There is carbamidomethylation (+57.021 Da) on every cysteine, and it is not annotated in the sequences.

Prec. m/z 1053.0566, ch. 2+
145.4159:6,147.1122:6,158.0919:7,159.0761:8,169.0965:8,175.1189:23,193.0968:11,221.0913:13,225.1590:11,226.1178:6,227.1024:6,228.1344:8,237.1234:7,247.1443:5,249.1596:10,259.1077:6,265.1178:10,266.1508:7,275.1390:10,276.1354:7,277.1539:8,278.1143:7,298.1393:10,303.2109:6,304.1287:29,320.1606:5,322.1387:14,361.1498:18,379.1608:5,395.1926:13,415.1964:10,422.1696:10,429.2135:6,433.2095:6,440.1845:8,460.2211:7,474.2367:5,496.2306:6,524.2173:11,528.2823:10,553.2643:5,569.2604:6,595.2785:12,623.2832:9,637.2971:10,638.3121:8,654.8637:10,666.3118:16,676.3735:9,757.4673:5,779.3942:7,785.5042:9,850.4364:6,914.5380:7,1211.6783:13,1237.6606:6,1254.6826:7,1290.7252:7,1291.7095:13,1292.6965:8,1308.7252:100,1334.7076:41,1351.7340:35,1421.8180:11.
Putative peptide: unidentified

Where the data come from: Protease used: trypsin. Spectra were acquired by HCD fragmentation.